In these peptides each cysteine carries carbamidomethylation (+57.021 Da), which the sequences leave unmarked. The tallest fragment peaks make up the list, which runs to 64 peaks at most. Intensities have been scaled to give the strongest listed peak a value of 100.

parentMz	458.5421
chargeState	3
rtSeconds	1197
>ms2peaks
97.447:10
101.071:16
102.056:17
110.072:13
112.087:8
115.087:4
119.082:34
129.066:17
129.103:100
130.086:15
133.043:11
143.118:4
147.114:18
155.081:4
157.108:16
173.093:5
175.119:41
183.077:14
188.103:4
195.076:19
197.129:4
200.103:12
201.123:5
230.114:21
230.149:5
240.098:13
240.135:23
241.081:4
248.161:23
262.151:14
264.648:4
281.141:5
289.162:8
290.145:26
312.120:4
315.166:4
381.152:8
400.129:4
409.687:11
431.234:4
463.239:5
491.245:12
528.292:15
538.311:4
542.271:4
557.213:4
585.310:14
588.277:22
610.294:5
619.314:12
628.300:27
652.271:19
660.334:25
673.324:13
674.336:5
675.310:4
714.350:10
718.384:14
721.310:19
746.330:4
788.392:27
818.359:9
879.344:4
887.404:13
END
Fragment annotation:
mz,ion
147.114,y1
248.161,y2
491.245,y4
628.300,y5
887.404,y7
230.114,b2
129.103,y1-H2O
130.086,y1-NH3
230.149,y2-H2O
610.294,y5-H2O
101.071,imm Q
102.056,imm E
110.072,imm H
133.043,imm C(cam)
Suggested sequence: TQEQCVHNETK [confident]
Elemental formula: C54H88N18O22S
Theoretical neutral mass: 1372.6041 Da
Backbone bonds with an ion: 6 of 10
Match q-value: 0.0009
Order taken from the database: T1-Q2, E3-Q4, C5-V6, N8-E9

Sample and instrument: Source organism: Mus musculus. For digestion, trypsin was used. Fragment spectra were generated by HCD and measured on Q Exactive Plus.